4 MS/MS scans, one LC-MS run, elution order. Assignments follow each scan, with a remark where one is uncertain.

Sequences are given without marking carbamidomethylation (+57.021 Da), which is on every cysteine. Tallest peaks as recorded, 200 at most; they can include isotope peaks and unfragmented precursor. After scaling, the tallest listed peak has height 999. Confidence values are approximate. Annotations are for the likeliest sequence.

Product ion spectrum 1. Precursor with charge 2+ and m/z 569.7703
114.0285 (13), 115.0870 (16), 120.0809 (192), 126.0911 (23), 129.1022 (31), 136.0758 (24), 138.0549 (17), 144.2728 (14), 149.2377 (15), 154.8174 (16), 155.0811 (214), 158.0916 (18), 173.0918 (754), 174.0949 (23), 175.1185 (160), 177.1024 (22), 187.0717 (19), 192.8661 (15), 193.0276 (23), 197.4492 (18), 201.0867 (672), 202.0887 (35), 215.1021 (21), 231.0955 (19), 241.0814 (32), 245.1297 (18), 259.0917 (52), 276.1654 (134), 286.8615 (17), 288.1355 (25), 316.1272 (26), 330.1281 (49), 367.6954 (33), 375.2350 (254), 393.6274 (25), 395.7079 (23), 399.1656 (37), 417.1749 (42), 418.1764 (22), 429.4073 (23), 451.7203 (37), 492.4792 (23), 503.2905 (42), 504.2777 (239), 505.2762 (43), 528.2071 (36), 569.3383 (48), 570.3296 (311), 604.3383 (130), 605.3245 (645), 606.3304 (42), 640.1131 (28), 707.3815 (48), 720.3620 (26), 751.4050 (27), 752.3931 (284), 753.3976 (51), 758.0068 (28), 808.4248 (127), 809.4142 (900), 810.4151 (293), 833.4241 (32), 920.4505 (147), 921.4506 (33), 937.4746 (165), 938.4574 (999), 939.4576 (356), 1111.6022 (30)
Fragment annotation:
y1+ +R: 175.1185
y2+ +T: 276.1654
y3+ +V: 375.2350
y4+ +Q[+0.9840]: 504.2777
y5+ +T: 605.3245
y6+ +F: 752.3931
y7+ +G: 809.4142
y8+ +E: 938.4574
b2+ +AE: 201.0867
b3+ +E: 330.1281
y1-NH3+: 158.0916
y6-H2O++: 367.6954
y8-H2O+: 920.4505
a2+: 173.0918
EG internal: 187.0717
TQ[+0.9840] internal: 231.0955
EE-H2O internal: 241.0814
EE internal: 259.0917
F immonium: 120.0809
a2+ isotope: 174.0949
b2+ isotope: 202.0887
y4+ isotope: 505.2762
y5+ isotope: 606.3304
y6+ isotope: 753.3976
y7+ isotope: 810.4151
y8-H2O+ isotope: 921.4506
y8+ isotope: 939.4576
Leading candidate: AEEGFTQ[+0.9840]VTR
Reliability: firm

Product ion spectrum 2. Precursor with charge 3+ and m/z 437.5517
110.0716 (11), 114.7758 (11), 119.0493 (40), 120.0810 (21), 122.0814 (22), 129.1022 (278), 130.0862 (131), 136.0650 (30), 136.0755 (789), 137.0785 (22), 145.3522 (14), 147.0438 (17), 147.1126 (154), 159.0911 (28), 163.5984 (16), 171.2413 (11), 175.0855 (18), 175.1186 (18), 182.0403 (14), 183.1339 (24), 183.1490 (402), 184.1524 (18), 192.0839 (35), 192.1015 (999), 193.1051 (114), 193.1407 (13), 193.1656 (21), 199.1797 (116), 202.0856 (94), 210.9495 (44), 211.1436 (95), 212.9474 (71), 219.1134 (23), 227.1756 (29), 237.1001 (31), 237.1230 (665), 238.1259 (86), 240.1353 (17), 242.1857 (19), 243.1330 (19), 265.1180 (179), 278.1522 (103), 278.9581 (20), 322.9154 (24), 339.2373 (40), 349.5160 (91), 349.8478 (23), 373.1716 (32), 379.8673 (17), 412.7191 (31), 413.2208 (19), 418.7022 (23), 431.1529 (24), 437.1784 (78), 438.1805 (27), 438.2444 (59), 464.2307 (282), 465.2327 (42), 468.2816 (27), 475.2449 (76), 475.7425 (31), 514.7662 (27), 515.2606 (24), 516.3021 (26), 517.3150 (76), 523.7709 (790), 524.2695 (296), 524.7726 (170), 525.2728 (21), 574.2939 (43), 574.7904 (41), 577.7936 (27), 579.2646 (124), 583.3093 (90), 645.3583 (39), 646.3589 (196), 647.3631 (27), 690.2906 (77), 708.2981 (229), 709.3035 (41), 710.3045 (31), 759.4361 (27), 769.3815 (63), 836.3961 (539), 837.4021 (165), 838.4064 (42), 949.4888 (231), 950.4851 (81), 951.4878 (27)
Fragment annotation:
y1+ +K: 147.1126
y2+ +M: 278.1522
y3+ +W: 464.2307
y4+ +N[+0.9840]: 579.2646
y5+ +E: 708.2981
y6+ +K: 836.3961
y6++: 418.7022
y7+ +L: 949.4888
y7++: 475.2449
y8++ +P: 523.7709
y8+++: 349.5160
y9++ +T: 574.2939
b2+ +YT: 265.1180
y1-H2O+: 129.1022
y1-NH3+: 130.0862
y5-H2O+: 690.2906
y8-H2O++: 514.7662
y8-NH3++: 515.2606
a2+: 237.1230
PL-CO internal: 183.1490
PL internal: 211.1436
LK internal: 242.1857
PLK internal: 339.2373
KEN[+0.9840] internal: 373.1716
EN[+0.9840]W internal: 431.1529
PLKE internal: 468.2816
PLKEN[+0.9840] internal: 583.3093
Y immonium: 136.0755
W immonium: 159.0911
Y immonium isotope: 137.0785
PL-CO internal isotope: 184.1524
a2+ isotope: 238.1259
y8+++ isotope: 349.8478
y3+ isotope: 465.2327
y7++ isotope: 475.7425
y8++ isotope: 524.2695
y8++ 2nd isotope: 524.7726
y8++ 3rd isotope: 525.2728
y9++ isotope: 574.7904
y5+ isotope: 709.3035
y5+ 2nd isotope: 710.3045
y6+ isotope: 837.4021
y6+ 2nd isotope: 838.4064
y7+ isotope: 950.4851
y7+ 2nd isotope: 951.4878
Leading candidate: YTPLKEN[+0.9840]WMK
Reliability: firm

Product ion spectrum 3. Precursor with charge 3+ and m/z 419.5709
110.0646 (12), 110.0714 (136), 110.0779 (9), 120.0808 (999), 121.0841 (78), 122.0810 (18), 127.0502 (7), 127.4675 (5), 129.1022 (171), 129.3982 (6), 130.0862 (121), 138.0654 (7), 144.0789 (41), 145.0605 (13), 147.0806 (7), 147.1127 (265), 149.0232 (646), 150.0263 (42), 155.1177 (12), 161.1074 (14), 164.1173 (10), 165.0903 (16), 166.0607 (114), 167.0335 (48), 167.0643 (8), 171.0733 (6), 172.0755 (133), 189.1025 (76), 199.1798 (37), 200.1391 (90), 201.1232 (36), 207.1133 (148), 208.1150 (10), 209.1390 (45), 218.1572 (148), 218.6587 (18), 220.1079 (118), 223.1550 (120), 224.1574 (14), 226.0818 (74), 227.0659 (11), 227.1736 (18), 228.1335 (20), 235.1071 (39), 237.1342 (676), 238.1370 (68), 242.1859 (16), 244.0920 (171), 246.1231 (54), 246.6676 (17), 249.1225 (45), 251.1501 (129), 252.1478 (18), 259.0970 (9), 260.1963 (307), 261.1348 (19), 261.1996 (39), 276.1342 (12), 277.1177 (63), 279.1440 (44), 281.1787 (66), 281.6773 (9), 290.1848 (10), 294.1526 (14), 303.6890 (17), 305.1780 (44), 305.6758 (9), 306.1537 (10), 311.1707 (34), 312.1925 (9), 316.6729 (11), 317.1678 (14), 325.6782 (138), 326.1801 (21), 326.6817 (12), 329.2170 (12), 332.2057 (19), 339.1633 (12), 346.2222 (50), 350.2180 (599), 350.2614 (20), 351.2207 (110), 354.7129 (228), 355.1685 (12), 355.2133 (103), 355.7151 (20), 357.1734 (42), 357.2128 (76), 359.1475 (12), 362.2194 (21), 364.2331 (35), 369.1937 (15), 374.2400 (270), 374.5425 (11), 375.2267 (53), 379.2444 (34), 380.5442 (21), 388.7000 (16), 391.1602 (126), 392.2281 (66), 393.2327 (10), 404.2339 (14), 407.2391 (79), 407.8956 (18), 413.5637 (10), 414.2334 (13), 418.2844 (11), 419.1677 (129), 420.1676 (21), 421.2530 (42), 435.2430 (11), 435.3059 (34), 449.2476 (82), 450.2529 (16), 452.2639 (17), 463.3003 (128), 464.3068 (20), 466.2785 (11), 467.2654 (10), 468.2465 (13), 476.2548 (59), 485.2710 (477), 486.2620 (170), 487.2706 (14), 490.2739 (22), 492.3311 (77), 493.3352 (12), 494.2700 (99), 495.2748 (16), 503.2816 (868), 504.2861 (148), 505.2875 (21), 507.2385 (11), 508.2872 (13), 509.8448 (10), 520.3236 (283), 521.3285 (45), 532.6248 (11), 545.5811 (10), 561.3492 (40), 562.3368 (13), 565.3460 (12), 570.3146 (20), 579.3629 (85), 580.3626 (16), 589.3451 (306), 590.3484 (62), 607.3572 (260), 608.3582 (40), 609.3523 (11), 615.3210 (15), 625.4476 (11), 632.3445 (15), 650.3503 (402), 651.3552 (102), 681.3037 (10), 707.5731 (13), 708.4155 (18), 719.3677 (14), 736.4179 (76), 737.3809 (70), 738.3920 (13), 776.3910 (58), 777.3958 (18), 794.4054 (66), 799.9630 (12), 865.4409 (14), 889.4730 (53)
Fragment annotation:
y1+ +K: 147.1127
y2+ +I: 260.1963
y3+ +N: 374.2400
y4+ +Q[+0.9840]: 503.2816
y4++: 252.1478
y5+ +F: 650.3503
y5++: 325.6782
y6+ +S: 737.3809
y6++: 369.1937
y7+ +G: 794.4054
b2+ +VH: 237.1342
b3+ +I: 350.2180
b4+ +L: 463.3003
b5+ +G: 520.3236
b6+ +S: 607.3572
y1-H2O+: 129.1022
y1-NH3+: 130.0862
y2-H2O+: 242.1859
y3-NH3+: 357.2128
y4-H2O+: 485.2710
y5-NH3++: 317.1678
y6-H2O+: 719.3677
y7-H2O+: 776.3910
y7-H2O++: 388.7000
y8-H2O+: 889.4730
y10-H2O++: 570.3146
b2-H2O++: 110.0646
b3-H2O+: 332.2057
b6-H2O+: 589.3451
b7-H2O+: 736.4179
a2+: 209.1390
a4+: 435.3059
a5+: 492.3311
a6+: 579.3629
prec-H2O+++: 413.5637
GS-H2O internal: 127.0502
GS internal: 145.0605
IL-CO internal: 199.1798
NI-CO internal: 200.1391
SF-CO internal: 207.1133
HI-CO internal: 223.1550
IL internal: 227.1736
NI internal: 228.1335
SF internal: 235.1071
Q[+0.9840]N internal: 244.0920
FQ[+0.9840]-CO internal: 249.1225
HI internal: 251.1501
FQ[+0.9840] internal: 277.1177
Q[+0.9840]NI internal: 357.1734
HIL internal: 364.2331
FQ[+0.9840]N internal: 391.1602
HILG internal: 421.2530
H immonium: 110.0714
F immonium: 120.0808
F immonium isotope: 121.0841
SF-CO internal isotope: 208.1150
HI-CO internal isotope: 224.1574
b2+ isotope: 238.1370
y2+ isotope: 261.1996
y5++ isotope: 326.1801
y5++ 2nd isotope: 326.6817
b3+ isotope: 351.2207
b4+ isotope: 464.3068
a5+ isotope: 493.3352
y4+ isotope: 504.2861
y4+ 2nd isotope: 505.2875
b5+ isotope: 521.3285
a6+ isotope: 580.3626
b6-H2O+ isotope: 590.3484
b6+ isotope: 608.3582
y5+ isotope: 651.3552
y7-H2O+ isotope: 777.3958
Leading candidate: VHILGSFQ[+0.9840]NIK
Reliability: fair
Other candidates: VHILGSFQN[+0.9840]IK, speculative
These differ only in where the modification sits.

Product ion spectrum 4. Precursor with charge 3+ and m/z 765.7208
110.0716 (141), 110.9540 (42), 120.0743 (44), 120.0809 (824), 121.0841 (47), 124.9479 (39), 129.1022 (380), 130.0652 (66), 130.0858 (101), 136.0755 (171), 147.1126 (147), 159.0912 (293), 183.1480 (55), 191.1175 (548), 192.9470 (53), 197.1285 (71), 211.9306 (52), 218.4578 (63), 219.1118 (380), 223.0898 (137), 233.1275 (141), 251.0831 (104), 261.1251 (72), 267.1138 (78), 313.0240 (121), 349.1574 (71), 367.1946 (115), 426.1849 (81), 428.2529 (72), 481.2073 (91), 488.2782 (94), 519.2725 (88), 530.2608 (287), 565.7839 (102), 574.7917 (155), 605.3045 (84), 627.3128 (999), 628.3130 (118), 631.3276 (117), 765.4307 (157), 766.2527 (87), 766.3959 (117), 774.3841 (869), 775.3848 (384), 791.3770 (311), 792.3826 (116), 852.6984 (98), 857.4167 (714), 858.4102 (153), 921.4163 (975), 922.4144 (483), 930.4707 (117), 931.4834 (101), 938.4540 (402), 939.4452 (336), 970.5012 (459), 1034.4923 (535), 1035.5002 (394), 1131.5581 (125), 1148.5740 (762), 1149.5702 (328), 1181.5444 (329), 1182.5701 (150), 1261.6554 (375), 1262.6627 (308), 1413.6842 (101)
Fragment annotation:
y1+ +K: 147.1126
y3+ +GY: 367.1946
y4+ +Y: 530.2608
y5+ +P: 627.3128
y6+ +F: 774.3841
y7+ +M[+15.9949]: 921.4163
y8+ +L: 1034.4923
b2+ +AF: 219.1118
b10+: 1148.5740
b10++: 574.7917
b11+ +L: 1261.6554
b11++: 631.3276
y1-H2O+: 129.1022
y1-NH3+: 130.0858
y7-CH4SO+: 857.4167
y8-CH4SO+: 970.5012
b10-NH3+: 1131.5581
b10-H2O++: 565.7839
a2+: 191.1175
LM[+15.9949] internal: 261.1251
PYGY internal: 481.2073
H immonium: 110.0716
F immonium: 120.0809
Y immonium: 136.0755
F immonium isotope: 121.0841
y5+ isotope: 628.3130
y6+ isotope: 775.3848
y7+ isotope: 922.4144
y8+ isotope: 1035.5002
b10+ isotope: 1149.5702
b11+ isotope: 1262.6627
Leading candidate: AFITLHSYSQLLM[+15.9949]FPYGYK
Reliability: firm

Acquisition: Species: Homo sapiens. Peptides were generated by digestion with trypsin. Fragmentation mode: HCD.